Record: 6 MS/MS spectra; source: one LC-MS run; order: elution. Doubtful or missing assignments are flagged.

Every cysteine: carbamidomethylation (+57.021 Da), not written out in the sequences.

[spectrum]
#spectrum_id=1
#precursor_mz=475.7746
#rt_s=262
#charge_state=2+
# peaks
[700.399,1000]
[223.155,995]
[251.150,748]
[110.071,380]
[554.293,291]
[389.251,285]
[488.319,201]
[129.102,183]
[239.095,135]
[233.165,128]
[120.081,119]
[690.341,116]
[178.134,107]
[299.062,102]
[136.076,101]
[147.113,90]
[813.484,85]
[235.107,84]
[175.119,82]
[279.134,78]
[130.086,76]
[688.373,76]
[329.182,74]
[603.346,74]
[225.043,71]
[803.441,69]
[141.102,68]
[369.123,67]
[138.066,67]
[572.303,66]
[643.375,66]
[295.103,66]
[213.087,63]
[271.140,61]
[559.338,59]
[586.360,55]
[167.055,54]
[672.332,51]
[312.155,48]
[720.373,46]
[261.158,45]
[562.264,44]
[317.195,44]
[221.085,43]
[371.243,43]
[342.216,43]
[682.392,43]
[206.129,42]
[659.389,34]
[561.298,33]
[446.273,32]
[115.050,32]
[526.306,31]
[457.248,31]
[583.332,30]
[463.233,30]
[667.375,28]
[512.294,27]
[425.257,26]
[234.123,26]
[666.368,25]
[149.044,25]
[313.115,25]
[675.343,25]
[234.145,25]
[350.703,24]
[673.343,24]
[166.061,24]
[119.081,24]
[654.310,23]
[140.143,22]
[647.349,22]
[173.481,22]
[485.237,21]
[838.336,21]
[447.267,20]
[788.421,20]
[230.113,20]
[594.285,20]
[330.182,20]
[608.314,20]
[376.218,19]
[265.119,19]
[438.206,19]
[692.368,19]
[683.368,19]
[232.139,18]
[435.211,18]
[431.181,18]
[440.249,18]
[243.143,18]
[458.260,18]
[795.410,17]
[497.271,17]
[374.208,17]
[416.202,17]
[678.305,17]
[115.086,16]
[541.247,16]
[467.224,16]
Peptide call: HLPDVK(+114.04)K [0.99]
Chemical formula: C42H71N13O12; Backbone bonds with an ion: 6 of 6; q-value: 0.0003; Taxon: Mus musculus; Neutral mass: 949.535 Da
Labelled peaks: 110.071 imm. H, 129.102 y1-H2O, 130.086 y1-NH3, 147.113 y1, 213.087 internal PD, 223.155 a2, 251.150 b2, 312.155 internal PDV, 342.216 internal VK(+114.04), 350.703 y5(2+), 371.243 y2-H2O, 389.251 y2, 463.233 b4, 488.319 y3, 554.293 internal PDVK(+114.04), 603.346 y4, 682.392 y5-H2O, 683.368 y5-NH3, 700.399 y5, 813.484 y6

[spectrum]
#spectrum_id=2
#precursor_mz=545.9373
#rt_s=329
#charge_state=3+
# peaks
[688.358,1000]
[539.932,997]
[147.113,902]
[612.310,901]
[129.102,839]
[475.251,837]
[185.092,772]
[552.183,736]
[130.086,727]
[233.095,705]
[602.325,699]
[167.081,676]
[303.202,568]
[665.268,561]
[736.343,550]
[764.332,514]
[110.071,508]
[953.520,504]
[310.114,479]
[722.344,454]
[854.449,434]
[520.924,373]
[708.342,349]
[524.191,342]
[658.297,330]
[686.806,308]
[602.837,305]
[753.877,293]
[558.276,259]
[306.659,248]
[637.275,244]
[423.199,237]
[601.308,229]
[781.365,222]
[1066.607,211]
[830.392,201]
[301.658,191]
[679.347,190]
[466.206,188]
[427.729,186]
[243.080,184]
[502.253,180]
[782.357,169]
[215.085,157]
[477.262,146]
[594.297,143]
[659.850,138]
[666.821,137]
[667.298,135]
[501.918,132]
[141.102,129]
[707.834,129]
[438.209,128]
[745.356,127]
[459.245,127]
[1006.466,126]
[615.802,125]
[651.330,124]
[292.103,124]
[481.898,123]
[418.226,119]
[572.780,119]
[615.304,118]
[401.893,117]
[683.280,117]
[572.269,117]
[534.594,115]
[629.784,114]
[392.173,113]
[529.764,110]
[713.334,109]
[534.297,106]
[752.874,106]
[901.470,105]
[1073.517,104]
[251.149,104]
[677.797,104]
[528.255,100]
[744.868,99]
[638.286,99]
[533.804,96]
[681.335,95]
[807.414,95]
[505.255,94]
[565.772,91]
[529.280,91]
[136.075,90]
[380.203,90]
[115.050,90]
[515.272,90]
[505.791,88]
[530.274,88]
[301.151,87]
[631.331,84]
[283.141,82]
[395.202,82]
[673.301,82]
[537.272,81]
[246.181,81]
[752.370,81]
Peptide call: EMGDHLVK(+114.04)HGDGVK [0.99]
Chemical formula: C68H110N22O23S; Backbone bonds with an ion: 12 of 13; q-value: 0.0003; Taxon: Mus musculus; Neutral mass: 1634.790 Da
Labelled peaks: 110.071 imm. H, 129.102 y1-H2O, 130.086 y1-NH3, 147.113 y1, 233.095 a2, 243.080 b2-H2O, 246.181 y2, 251.149 internal HL, 303.202 y3, 306.659 y6(2+), 310.114 internal GDH, 380.203 internal K(+114.04)H, 418.226 y4, 423.199 internal GDHL, 427.729 y7(2+), 475.251 y5, 477.262 y8(2+), 533.804 y9(2+), 539.932 p-H2O(3+), 552.183 b5-H2O, 572.269 b9-H2O(2+), 594.297 y6-H2O, 612.310 y6, 651.330 y11-NH3(2+), 658.297 b11-H2O(2+), 659.850 y11(2+), 665.268 b6-H2O, 667.298 b11(2+), 679.347 y12-H2O(2+), 683.280 b6, 686.806 b12-H2O(2+), 688.358 y12(2+), 736.343 b13-H2O(2+), 744.868 y13-H2O(2+), 753.877 y13(2+), 782.357 b7, 854.449 y7, 953.520 y8, 1066.607 y9

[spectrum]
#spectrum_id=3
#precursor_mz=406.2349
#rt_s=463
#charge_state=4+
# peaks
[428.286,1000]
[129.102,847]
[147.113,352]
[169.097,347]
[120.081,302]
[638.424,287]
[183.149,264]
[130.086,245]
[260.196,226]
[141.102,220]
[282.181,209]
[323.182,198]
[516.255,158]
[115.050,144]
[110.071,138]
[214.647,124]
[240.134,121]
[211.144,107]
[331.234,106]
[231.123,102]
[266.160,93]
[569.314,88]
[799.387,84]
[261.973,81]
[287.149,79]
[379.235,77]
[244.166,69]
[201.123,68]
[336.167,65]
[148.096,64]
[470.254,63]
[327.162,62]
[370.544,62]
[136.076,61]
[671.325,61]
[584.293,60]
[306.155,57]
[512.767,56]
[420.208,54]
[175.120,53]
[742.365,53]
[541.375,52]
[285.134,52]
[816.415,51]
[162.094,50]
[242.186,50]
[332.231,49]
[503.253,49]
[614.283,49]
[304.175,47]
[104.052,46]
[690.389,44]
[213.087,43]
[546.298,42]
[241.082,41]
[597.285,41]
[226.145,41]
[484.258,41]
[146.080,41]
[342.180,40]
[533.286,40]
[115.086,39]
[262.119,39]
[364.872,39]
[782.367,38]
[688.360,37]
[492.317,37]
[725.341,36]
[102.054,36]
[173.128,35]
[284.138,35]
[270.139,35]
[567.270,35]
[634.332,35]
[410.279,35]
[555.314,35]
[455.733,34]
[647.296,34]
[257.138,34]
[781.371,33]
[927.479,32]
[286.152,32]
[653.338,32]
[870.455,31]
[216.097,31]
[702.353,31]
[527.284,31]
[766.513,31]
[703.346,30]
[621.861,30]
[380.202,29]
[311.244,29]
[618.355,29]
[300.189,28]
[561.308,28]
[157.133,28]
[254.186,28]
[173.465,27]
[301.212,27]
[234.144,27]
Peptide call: KHFNSQK(+114.04)PIPAIK [0.70]; or K(+114.04)HFNSQKPIPAIK [0.25]
Taxon: Mus musculus; Neutral mass: 1620.910 Da
Labelled peaks for the leading candidate: 110.071 imm. H, 120.081 imm. F, 129.102 y1-H2O, 130.086 y1-NH3, 147.113 y1, 214.647 y4(2+), 242.186 y2-H2O, 260.196 y2, 266.160 b2, 282.181 internal IPA, 331.234 y3, 379.235 internal PIPA, 410.279 y4-H2O, 428.286 y4, 492.317 internal PIPAI, 541.375 y5, 638.424 y6, 725.341 b6-NH3, 742.365 b6

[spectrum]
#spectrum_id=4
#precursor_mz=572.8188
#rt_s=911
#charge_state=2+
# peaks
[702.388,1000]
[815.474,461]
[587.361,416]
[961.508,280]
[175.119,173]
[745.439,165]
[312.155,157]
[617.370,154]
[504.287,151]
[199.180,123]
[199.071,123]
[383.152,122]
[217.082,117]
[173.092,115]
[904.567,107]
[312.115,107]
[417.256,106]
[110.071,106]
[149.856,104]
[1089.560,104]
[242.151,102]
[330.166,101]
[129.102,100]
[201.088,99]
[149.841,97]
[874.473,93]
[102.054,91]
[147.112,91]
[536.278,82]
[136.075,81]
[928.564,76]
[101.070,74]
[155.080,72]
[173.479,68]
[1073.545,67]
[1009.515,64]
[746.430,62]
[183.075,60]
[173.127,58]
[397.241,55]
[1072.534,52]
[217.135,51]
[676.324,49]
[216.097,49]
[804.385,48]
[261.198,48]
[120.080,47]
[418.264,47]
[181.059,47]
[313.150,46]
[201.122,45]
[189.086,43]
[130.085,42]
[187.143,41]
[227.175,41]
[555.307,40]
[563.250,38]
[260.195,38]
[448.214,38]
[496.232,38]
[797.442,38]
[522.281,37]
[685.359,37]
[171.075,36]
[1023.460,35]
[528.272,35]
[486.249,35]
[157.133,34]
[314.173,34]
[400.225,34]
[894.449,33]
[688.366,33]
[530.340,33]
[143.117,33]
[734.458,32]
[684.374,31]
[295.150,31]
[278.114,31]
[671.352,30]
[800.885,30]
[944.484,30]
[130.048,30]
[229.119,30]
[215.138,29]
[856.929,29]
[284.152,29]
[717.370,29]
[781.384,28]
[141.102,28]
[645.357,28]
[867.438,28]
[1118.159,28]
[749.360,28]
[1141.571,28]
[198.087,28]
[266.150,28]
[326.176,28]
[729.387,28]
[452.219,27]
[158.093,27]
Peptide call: ESLIDGIK(+114.04)R [0.99]
Chemical formula: C48H85N15O17; Backbone bonds with an ion: 7 of 8; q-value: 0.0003; Neutral mass: 1143.623 Da
Labelled peaks: 102.054 a1, 158.093 y1-NH3, 175.119 y1, 189.086 a2, 199.071 b2-H2O, 217.082 b2, 312.155 b3-H2O, 330.166 b3, 417.256 y2, 530.340 y3, 587.361 y4, 684.374 y5-H2O, 685.359 y5-NH3, 702.388 y5, 815.474 y6, 928.564 y7

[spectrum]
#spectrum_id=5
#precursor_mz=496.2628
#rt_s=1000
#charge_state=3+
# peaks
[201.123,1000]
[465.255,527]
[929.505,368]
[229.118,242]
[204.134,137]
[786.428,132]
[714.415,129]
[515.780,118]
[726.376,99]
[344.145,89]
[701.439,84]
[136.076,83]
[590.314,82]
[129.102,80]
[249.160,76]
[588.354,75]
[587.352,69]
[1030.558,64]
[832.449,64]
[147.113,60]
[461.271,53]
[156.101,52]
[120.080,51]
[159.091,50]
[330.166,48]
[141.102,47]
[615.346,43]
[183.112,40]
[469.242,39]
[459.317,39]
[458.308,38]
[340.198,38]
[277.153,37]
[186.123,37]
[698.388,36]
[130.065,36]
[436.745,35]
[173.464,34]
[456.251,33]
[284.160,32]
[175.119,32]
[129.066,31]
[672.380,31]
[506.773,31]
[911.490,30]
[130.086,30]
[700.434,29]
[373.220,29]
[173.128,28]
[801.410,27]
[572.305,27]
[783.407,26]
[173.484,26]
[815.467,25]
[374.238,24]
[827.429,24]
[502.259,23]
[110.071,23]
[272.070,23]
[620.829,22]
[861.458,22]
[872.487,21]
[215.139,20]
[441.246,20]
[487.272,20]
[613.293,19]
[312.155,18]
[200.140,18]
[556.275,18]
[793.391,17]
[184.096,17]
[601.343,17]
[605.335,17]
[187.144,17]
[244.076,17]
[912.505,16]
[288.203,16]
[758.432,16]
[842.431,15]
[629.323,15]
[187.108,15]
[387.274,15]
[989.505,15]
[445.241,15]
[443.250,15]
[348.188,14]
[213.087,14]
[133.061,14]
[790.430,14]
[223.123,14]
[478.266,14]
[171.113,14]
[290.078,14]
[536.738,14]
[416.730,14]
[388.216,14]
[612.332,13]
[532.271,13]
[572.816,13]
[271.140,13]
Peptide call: DIDLTPK(+114.04)ESGIGK [0.99]
Chemical formula: C63H107N17O24; Backbone bonds with an ion: 10 of 12; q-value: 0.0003; Neutral mass: 1485.767 Da
Labelled peaks: 129.102 y1-H2O, 130.086 y1-NH3, 147.113 y1, 171.113 internal GI, 186.123 y2-H2O, 187.108 y2-NH3, 187.144 internal LT-CO, 201.123 a2, 204.134 y2, 215.139 internal LT, 229.118 b2, 312.155 internal DLT-H2O, 330.166 internal DLT, 340.198 internal PK(+114.04), 344.145 b3, 374.238 y4, 416.730 y7(2+), 441.246 internal TPK(+114.04), 443.250 internal IDLT, 456.251 y8-H2O(2+), 461.271 y5, 465.255 y8(2+), 469.242 internal PK(+114.04)E, 506.773 y9-H2O(2+), 515.780 y9(2+), 556.275 internal PK(+114.04)ES, 572.305 y6-H2O, 590.314 y6, 613.293 internal PK(+114.04)ESG, 620.829 y11-H2O(2+), 726.376 internal PK(+114.04)ESGI, 832.449 y7, 911.490 y8-H2O, 929.505 y8, 1030.558 y9

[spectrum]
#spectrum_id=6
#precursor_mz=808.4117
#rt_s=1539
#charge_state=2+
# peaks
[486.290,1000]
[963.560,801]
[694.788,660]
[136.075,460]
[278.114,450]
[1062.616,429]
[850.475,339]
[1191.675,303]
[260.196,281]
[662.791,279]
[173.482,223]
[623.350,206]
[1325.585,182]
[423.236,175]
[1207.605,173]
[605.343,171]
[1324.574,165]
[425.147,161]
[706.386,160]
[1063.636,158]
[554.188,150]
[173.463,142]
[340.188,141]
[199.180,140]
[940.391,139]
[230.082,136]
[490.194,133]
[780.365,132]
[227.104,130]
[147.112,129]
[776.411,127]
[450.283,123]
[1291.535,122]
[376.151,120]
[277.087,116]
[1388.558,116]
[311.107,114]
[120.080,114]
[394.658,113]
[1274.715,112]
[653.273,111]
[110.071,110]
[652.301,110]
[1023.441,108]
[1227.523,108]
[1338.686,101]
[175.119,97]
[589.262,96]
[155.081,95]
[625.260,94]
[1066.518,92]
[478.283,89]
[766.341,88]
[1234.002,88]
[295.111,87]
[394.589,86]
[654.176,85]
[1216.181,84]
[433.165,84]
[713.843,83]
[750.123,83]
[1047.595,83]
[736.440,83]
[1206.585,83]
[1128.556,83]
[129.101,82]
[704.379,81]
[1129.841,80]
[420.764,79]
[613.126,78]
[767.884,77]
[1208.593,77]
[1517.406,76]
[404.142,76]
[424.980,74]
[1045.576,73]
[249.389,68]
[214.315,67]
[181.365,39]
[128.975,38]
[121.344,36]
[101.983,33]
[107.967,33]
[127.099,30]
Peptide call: GGYM(+15.99)EVINLHPEIK [0.99]
Chemical formula: C72H114N18O22S; Backbone bonds with an ion: 10 of 13; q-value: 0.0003; Taxon: Mus musculus; Neutral mass: 1614.809 Da
Labelled peaks: 110.071 imm. H, 129.101 y1-H2O, 136.075 imm. Y, 147.112 y1, 227.104 internal PE, 260.196 y2, 277.087 internal M(+15.99)E, 278.114 b3, 311.107 internal YM(+15.99), 340.188 internal PEI, 376.151 internal M(+15.99)EV, 425.147 b4, 486.290 y4, 490.194 b5-CH4SO, 554.188 b5, 589.262 b6-CH4SO, 605.343 y5-H2O, 623.350 y5, 736.440 y6, 766.341 b7, 776.411 p-CH4SO(2+), 850.475 y7, 963.560 y8, 1062.616 y9, 1191.675 y10, 1338.686 y11
Probably mixed in: IIPGFM(+15.99)CQGGDFTR (2+, m/z 807.87): 175.119 y1, 423.236 y3, 652.301 y6, 780.365 y7, 940.391 y8

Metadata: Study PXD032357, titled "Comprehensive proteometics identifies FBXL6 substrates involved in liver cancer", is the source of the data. The origin of the sample is Mus musculus. Sample conditions: material: liver tissue; health: tumour-adjacent tissue. Digestion: trypsin. Spectra were recorded on Orbitrap Fusion using HCD fragmentation.